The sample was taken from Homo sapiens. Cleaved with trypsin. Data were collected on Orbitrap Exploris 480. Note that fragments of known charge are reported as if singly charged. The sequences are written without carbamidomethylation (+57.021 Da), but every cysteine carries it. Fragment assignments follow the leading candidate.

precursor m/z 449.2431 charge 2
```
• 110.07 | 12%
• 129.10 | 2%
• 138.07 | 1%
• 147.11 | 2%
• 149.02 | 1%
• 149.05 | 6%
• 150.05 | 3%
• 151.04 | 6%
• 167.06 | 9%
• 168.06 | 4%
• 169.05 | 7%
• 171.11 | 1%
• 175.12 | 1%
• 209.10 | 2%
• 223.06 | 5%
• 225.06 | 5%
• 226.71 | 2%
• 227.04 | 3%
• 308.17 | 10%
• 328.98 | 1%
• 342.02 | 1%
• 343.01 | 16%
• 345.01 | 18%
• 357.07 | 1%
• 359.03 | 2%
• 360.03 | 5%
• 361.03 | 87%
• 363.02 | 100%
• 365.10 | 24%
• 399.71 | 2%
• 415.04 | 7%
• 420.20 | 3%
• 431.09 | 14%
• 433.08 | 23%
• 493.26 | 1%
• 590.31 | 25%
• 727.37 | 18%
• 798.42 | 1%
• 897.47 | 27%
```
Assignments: 147.11 y1, 590.31 y6, 727.37 y7, 798.42 y8, 399.71 y8++, 171.11 b2, 308.17 b3, 129.10 y1-H2O, 897.47 precursor, 110.07 Imm-H
ID: VAHATAAEK [0.95]
PTMs: none
Elemental formula: C38H64N12O13
Precursor error: +0.1 ppm
Intensity explained: 22%
Cleavages seen: 4 of 8
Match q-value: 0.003
Organism: Homo sapiens
Measured neutral mass: 896.472 Da